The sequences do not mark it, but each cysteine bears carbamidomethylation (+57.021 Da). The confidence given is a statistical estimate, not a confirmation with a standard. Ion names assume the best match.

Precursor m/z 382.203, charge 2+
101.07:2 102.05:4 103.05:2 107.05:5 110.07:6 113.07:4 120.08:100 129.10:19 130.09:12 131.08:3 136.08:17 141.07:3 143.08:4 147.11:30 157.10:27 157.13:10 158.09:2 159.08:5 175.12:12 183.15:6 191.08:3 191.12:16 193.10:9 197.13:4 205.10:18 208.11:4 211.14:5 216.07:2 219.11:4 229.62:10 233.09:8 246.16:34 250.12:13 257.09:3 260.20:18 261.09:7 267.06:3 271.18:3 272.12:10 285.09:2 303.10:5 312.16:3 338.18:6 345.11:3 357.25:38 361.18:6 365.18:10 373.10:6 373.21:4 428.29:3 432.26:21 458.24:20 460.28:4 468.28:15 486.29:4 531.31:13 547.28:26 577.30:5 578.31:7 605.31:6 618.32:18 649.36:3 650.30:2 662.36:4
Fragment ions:
mz,ion
147.11,y1
260.20,y2
357.25,y3
531.31,y5
662.36,y6
233.09,b2
129.10,y1-H2O
130.09,y1-NH3
205.10,a2
272.12,int. SSP
Putative peptide: TMSSPIK, probability 98%
Modified residues: none; Molecular formula: C32H58N8O11S; Calculated mass: 762.3946 Da; Matched intensity: 25%; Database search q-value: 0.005; Organism: Homo sapiens; Precursor neutral mass: 762.391 Da; Order not fixed by the main ion series: none

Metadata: The study's record names Homo sapiens and Mus musculus. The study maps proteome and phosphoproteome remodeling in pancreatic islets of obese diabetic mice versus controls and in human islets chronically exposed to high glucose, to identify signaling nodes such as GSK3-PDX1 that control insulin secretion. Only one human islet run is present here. Experimental condition: material: pancreatic islets. Digested with trypsin. MS2 spectra: HCD, acquired on Q Exactive.